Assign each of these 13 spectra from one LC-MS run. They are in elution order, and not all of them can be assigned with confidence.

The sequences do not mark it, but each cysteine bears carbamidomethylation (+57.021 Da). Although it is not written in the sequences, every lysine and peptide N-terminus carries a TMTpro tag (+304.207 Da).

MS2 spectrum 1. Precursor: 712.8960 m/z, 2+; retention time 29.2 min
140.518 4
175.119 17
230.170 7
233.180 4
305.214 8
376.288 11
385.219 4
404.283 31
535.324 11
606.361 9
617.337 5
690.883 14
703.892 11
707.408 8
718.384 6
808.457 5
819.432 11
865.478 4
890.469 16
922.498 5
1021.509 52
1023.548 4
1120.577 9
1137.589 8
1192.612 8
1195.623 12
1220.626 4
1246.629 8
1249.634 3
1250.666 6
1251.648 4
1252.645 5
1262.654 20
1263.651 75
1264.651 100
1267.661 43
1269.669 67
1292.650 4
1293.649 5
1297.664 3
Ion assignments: [(175.119, "y1"), (305.214, "whole tag"), (376.288, "a1"), (385.219, "y3-NH3"), (404.283, "b1"), (535.324, "b2"), (606.361, "b3"), (617.337, "y6"), (703.892, "p-H2O++"), (707.408, "b4"), (718.384, "y7"), (808.457, "b5"), (819.432, "y8"), (865.478, "b6"), (890.469, "y9"), (922.498, "b7"), (1021.509, "y10"), (1023.548, "b8"), (1137.589, "b9"), (1250.666, "b10")]
Sequence: VMATTGGTNLR (confident)
Calculated mass: 1423.7778 Da | Bonds covered: 10 of 10 | Observed mass: 1423.777 Da

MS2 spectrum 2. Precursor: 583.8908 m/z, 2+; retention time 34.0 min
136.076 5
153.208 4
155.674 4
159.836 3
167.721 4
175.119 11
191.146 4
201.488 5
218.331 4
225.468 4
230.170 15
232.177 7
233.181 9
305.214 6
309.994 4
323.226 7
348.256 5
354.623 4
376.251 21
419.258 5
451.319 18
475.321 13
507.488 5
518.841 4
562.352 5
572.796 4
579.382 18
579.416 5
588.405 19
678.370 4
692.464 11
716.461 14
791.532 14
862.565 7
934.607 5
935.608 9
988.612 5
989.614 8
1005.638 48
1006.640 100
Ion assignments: no assignments
Sequence: not identified
Observed mass: 1165.767 Da

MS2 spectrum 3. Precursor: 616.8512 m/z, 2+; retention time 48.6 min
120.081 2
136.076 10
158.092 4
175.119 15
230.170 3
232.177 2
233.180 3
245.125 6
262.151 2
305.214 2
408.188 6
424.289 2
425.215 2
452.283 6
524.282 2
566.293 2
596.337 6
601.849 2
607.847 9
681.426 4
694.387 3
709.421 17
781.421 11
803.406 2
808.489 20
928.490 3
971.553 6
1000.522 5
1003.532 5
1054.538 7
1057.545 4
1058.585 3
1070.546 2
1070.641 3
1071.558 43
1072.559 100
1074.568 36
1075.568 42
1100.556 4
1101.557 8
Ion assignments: [(120.081, "imm F"), (136.076, "imm Y"), (158.092, "y1-NH3"), (175.119, "y1"), (245.125, "y2-NH3"), (262.151, "y2"), (305.214, "whole tag"), (408.188, "y3-NH3"), (424.289, "a1"), (425.215, "y3"), (452.283, "b1"), (524.282, "y4"), (596.337, "b3"), (607.847, "p-H2O++"), (681.426, "a4"), (694.387, "y6"), (709.421, "b4"), (781.421, "y7"), (808.489, "b5"), (971.553, "b6"), (1058.585, "b7")]
Sequence: FSGIVYSR (confident)
Calculated mass: 1231.6886 Da | Bonds covered: 7 of 7 | Observed mass: 1231.688 Da

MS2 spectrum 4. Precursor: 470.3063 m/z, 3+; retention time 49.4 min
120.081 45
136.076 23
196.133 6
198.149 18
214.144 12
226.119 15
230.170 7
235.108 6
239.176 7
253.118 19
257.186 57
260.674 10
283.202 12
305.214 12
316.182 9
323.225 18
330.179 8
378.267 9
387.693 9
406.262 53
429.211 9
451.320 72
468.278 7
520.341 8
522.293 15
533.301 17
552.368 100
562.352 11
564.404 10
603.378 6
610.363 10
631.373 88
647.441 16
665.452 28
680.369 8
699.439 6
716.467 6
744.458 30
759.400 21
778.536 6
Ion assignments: [(226.119, "int(PQ)"), (305.214, "whole tag"), (378.267, "a1"), (406.262, "b1"), (451.320, "y1"), (552.368, "y2"), (603.378, "a3"), (631.373, "b3"), (647.441, "y3-H2O"), (665.452, "y3"), (716.467, "a4"), (744.458, "b4"), (778.536, "y4")]
Sequence: TPQILTK (confident)
Calculated mass: 1407.8946 Da | Bonds covered: 5 of 6 | Observed mass: 1407.897 Da

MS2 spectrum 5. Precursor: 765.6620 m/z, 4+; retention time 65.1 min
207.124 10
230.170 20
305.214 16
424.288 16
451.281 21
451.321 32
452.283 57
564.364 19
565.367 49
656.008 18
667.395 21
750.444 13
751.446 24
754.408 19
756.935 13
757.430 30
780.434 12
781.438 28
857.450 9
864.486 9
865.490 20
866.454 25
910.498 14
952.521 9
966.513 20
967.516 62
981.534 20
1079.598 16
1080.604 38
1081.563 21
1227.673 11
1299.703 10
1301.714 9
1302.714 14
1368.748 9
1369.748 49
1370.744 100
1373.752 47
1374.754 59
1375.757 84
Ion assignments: [(305.214, "whole tag"), (451.321, "y1"), (656.008, "b15+++"), (754.408, "y4"), (857.450, "b13-H2O++"), (866.454, "b13++"), (910.498, "y6"), (981.534, "y7")]
Sequence: RPPMLTSSNQDLSPHIAGVGDMK (probable)
Calculated mass: 3058.6189 Da | Bonds covered: 6 of 22 | Observed mass: 3058.619 Da
Probable co-eluting peptide: FIWNSEK (2+, m/z 766.44): b2 565.367, y3 667.395, b3 751.446, y4 781.438, b4 865.490, b5 952.521, y5 967.516, y6 1080.604, b6 1081.563

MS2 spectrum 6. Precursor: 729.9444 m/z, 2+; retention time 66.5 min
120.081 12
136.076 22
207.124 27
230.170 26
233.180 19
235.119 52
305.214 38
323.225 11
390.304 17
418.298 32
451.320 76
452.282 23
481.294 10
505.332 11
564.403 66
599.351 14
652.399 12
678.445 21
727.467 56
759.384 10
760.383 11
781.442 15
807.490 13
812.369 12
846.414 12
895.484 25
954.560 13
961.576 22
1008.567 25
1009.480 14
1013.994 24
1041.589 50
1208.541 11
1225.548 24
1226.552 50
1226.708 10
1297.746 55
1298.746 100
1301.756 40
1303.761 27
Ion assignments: [(120.081, "imm F"), (305.214, "whole tag"), (390.304, "a1"), (418.298, "b1"), (451.320, "y1"), (505.332, "b2"), (564.403, "y2"), (652.399, "b3"), (678.445, "y3"), (781.442, "b4"), (807.490, "y4"), (895.484, "b5"), (954.560, "y5"), (1008.567, "b6"), (1041.589, "y6")]
Sequence: ISFENLK (confident)
Calculated mass: 1457.8739 Da | Bonds covered: 6 of 6 | Observed mass: 1457.874 Da

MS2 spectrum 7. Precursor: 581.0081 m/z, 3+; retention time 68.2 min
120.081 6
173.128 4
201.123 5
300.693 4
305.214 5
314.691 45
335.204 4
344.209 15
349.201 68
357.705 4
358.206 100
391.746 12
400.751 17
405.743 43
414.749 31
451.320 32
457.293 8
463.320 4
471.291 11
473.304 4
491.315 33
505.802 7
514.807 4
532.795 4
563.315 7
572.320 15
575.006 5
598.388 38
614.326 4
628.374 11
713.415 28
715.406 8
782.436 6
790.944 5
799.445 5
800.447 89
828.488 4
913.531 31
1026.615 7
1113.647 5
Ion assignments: [(120.081, "imm F"), (173.128, "int(SL-CO)"), (201.123, "int(SL)"), (305.214, "whole tag"), (314.691, "b3++"), (349.201, "b4-H2O++"), (358.206, "b4++"), (405.743, "b5-H2O++"), (414.749, "b5++"), (451.320, "y1"), (463.320, "a2"), (471.291, "b6++"), (473.304, "b2-H2O"), (491.315, "b2"), (505.802, "b7-H2O++"), (514.807, "b7++"), (563.315, "b8-H2O++"), (572.320, "b8++"), (575.006, "p-H2O+++"), (598.388, "y2"), (628.374, "b3"), (713.415, "y3"), (715.406, "b4"), (782.436, "y4-H2O"), (800.447, "y4"), (828.488, "b5"), (913.531, "y5"), (1026.615, "y6"), (1113.647, "y7")]
Sequence: SVHSLISDFK (confident)
Calculated mass: 1740.0067 Da | Bonds covered: 8 of 9 | Observed mass: 1740.002 Da

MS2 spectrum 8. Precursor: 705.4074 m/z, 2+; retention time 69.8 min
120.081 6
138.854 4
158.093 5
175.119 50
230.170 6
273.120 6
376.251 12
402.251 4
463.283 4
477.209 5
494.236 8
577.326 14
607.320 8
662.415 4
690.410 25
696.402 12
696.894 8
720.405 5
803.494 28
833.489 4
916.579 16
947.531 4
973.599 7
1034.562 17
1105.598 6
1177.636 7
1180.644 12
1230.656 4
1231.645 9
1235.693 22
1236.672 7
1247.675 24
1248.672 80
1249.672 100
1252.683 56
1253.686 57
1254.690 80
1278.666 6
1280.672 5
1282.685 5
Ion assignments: [(120.081, "imm F"), (158.093, "y1-NH3"), (175.119, "y1"), (273.120, "y2-NH3"), (376.251, "b1"), (463.283, "b2"), (477.209, "y4-NH3"), (494.236, "y4"), (577.326, "b3"), (607.320, "y5"), (662.415, "a4"), (690.410, "b4"), (696.402, "p-H2O++"), (696.894, "p-NH3++"), (720.405, "y6"), (803.494, "b5"), (833.489, "y7"), (916.579, "b6"), (947.531, "y8"), (973.599, "b7"), (1034.562, "y9"), (1235.693, "b9")]
Sequence: ASNLLLGFDR (confident)
Calculated mass: 1408.7999 Da | Bonds covered: 8 of 9 | Observed mass: 1408.800 Da

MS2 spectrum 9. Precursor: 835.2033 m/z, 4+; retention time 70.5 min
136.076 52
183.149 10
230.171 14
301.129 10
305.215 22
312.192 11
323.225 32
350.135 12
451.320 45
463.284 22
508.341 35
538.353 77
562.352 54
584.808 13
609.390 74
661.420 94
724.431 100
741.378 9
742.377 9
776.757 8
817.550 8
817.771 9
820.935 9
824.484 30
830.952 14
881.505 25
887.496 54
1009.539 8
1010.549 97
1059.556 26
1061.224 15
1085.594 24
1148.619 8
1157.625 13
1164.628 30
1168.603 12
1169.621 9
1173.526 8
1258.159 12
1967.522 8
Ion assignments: no assignments
Sequence: no confident match
Observed mass: 3336.784 Da

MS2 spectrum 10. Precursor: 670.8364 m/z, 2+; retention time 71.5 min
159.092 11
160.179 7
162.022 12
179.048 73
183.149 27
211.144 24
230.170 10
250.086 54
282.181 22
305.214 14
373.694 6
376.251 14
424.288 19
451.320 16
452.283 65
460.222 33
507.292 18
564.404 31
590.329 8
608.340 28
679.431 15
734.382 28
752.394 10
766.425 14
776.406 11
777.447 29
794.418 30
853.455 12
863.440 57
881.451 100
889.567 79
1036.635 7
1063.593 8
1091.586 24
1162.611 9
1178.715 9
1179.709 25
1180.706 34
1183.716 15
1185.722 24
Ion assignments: no assignments
Sequence: not identified
Observed mass: 1339.658 Da

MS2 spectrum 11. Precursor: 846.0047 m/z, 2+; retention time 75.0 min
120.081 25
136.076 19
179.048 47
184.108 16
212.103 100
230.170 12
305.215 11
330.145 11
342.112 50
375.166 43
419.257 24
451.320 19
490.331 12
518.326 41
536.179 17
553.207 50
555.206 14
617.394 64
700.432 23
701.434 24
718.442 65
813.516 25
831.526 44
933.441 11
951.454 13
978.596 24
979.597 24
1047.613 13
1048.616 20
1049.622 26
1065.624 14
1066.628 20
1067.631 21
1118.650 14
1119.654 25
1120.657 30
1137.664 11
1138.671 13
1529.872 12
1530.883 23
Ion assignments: [(120.081, "imm F"), (305.215, "whole tag"), (451.320, "y1")]
Sequence: FQTGFEILK (unlikely)
Observed mass: 1689.995 Da

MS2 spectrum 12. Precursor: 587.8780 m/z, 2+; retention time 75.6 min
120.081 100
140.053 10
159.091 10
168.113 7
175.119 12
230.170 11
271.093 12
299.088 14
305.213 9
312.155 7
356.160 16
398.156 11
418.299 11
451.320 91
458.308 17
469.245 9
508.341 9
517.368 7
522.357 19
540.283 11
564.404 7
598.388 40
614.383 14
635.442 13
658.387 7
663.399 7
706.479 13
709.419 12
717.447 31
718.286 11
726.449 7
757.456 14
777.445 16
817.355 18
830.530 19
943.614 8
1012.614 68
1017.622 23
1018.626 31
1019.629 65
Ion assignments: [(175.119, "y1"), (305.213, "whole tag"), (418.299, "b1"), (458.308, "y4"), (517.368, "b2"), (658.387, "y6"), (717.447, "b4"), (757.456, "y7"), (830.530, "b5"), (943.614, "b6")]
Sequence: LVAELLGR (confident)
Calculated mass: 1173.7406 Da | Bonds covered: 6 of 7 | Observed mass: 1173.741 Da

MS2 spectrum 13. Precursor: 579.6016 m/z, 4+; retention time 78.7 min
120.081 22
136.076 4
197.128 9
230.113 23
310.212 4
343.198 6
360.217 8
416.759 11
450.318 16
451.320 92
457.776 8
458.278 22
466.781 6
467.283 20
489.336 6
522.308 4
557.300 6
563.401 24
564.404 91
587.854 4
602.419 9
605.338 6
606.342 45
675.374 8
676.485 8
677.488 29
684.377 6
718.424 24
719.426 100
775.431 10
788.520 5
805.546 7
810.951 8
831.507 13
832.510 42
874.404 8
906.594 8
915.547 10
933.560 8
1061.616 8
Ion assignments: [(451.320, "y1"), (489.336, "b2"), (564.404, "y2"), (675.374, "b10-H2O++"), (677.488, "y3"), (684.377, "b10++"), (775.431, "b12-H2O++"), (810.951, "b13-H2O++")]
Sequence: IAPVHIDTESISALIK (likely)
Observed mass: 2314.377 Da

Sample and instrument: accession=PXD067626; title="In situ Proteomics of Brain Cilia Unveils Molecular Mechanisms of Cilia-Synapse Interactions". Organism: Mus musculus. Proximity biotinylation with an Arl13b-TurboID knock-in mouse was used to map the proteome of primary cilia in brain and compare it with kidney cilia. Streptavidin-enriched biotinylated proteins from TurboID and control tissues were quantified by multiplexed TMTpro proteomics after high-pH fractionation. Recorded for this sample: extract: streptavidin-enriched biotinylated proteins; fraction: fraction 9. Protease used: trypsin. Fragmentation by HCD.